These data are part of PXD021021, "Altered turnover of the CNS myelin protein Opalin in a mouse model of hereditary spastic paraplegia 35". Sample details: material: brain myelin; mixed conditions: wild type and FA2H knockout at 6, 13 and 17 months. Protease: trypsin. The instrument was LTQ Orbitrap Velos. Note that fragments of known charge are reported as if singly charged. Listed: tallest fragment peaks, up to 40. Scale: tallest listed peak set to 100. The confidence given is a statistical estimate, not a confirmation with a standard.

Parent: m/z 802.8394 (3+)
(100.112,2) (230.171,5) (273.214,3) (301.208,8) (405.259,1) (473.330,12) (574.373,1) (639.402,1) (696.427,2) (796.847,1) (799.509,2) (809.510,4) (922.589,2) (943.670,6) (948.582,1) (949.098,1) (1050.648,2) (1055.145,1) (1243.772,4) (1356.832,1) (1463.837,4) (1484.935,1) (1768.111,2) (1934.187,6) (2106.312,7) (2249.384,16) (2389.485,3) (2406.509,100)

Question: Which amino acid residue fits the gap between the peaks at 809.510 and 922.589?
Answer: Observed 113.079, residue mass 113.084, matched to leucine or isoleucine (L/I).

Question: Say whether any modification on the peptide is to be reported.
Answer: Yes, report a TMT 6/10/11-plex tag on the N-terminus, a TMT 6/10/11-plex tag on K14 and a TMT 6/10/11-plex tag on K16.

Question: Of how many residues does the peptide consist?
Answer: 16 amino acid residues.

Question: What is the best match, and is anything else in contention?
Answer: [TMT6plex]-APLQGILQLGQDLK[TMT6plex]PK[TMT6plex]
ID confidence: near certain

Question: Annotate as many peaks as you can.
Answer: prec at 2406.509 | y2 at 473.330 | b1 at 301.208 | y15 at 2106.312 | y4 at 943.670 | b14 at 1934.187 | intact tag at 230.171 | y7 at 1243.772 | b6 at 809.510 | b12 at 1463.837 | a1 at 273.214 | y12 at 1768.111 | b7 at 922.589 | b5 at 696.427 | y10^2 at 799.509 | b8 at 1050.648 | y13^2 at 948.582 | y9 at 1484.935 | b4 at 639.402 | prec-H2O^3 at 796.847

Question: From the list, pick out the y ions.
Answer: y2, y4, y7, y9, y10, y12, y13 and y15.

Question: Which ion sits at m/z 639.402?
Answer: The annotation at m/z 639.402 is b4, which stands for the first 4 residues (APLQ), charge 1+.